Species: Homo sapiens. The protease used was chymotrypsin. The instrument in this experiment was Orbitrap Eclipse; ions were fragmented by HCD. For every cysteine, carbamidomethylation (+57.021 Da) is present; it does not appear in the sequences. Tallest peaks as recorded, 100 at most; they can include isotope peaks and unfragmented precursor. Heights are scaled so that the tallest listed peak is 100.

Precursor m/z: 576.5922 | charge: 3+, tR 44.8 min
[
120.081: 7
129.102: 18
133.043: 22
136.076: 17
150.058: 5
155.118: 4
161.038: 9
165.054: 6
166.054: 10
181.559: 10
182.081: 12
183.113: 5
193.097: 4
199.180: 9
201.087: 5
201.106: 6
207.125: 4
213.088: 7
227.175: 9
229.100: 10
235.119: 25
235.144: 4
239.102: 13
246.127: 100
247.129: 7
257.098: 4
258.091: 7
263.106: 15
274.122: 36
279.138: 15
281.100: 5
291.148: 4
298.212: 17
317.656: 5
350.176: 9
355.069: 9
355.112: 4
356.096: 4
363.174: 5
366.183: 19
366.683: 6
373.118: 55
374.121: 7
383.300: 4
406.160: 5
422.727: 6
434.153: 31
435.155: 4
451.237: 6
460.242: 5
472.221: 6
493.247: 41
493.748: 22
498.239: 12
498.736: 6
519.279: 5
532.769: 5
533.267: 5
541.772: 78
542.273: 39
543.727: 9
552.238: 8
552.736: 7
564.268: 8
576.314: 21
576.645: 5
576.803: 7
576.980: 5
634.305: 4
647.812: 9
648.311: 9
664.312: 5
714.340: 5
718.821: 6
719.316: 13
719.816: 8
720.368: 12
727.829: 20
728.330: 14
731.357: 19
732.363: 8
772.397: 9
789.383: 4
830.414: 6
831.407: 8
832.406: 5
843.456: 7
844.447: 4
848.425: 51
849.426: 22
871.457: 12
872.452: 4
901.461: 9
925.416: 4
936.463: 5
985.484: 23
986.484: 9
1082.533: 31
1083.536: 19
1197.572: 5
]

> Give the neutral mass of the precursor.
In daltons, 1726.755, from (m/z − 1.00728) × 3.

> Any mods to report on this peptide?
No.

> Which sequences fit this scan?
CICPDPHQRPDIGY
Confidence: 0.99

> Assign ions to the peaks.
  133.043 a1
  136.076 imm. Y
  182.081 y1
  207.125 internal-PH-CO
  213.088 internal-PD
  235.119 internal-PH
  239.102 y2
  246.127 a2
  247.129 a2 M+1
  258.091 internal-CP
  274.122 b2
  373.118 internal-CPD
  374.121 internal-CPD M+1
  406.160 a3
  434.153 b3
  435.155 b3 M+1
  493.247 y8++
  493.748 y8++ M+1
  519.279 internal-PHQR
  532.769 y9-H2O++
  533.267 y9-H2O++ M+1
  541.772 y9++
  542.273 y9++ M+1
  564.268 y5
  647.812 y11++
  648.311 y11++ M+1
  718.821 y12-H2O++
  719.316 y12-NH3++
  719.816 y12-NH3++ M+1
  720.368 y6
  727.829 y12++
  728.330 y12++ M+1
  731.357 internal-PDPHQR
  732.363 internal-PDPHQR M+1
  830.414 y7-H2O
  831.407 y7-NH3
  832.406 y7-NH3 M+1
  848.425 y7
  849.426 y7 M+1
  985.484 y8
  986.484 y8 M+1
  1082.533 y9
  1083.536 y9 M+1
  1197.572 y10

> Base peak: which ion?
Peak at m/z 246.127, assigned a2: the first 2 residues (CI), charge 1+, minus CO.

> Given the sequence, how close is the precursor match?
The calculated value is m/z 576.5925, and the resulting error is -0.5 ppm.